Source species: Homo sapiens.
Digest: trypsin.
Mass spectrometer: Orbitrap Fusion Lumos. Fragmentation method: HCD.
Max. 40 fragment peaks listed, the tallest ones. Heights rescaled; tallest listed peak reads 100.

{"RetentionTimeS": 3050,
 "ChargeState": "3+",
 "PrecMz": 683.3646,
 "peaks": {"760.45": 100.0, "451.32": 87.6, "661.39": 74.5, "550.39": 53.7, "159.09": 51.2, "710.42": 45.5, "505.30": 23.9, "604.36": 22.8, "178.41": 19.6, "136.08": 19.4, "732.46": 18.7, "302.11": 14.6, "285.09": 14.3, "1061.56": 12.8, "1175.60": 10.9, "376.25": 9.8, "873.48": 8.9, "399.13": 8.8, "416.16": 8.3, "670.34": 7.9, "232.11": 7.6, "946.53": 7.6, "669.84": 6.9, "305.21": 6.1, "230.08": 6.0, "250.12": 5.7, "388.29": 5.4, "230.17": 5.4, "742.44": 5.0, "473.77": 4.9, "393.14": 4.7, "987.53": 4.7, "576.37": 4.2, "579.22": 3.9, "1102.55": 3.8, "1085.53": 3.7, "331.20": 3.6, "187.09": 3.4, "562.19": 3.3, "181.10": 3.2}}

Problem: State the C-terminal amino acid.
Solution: The residue is lysine (K).

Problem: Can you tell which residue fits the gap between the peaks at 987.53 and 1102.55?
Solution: The distance between the peaks is 115.02, which fits the residue mass of aspartate (D), 115.03.

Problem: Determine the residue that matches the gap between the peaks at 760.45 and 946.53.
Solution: The two peaks differ by 186.08; this matches tryptophan (W), residue mass 186.08.

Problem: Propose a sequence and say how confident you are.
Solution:
1) (tmtpro)-AEVGVWDNYC(cam)VK(tmtpro), 99%

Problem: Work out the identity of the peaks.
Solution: 760.45 b5, 451.32 y1, 661.39 b4, 550.39 y2, 159.09 Imm-W, 710.42 y3, 505.30 b2, 604.36 b3, 136.08 Imm-Y, 732.46 a5, 302.11 internal-WD, 1061.56 b7, 1175.60 b8, 376.25 b1, 873.48 y4, 416.16 internal-WDN, 946.53 b6, 305.21 intact tag, 230.08 internal-DN, 742.44 b5-18, 393.14 internal-DNY, 987.53 y5, 576.37 a3, 579.22 internal-WDNY, 1102.55 y6, 1085.53 y6-17

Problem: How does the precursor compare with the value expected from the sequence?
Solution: The expected m/z is 683.3637, making the error +1.3 ppm.

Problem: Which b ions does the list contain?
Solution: b1, b2, b3, b4, b5, b6, b7 and b8.

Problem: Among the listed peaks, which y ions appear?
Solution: y1, y2, y3, y4, y5 and y6.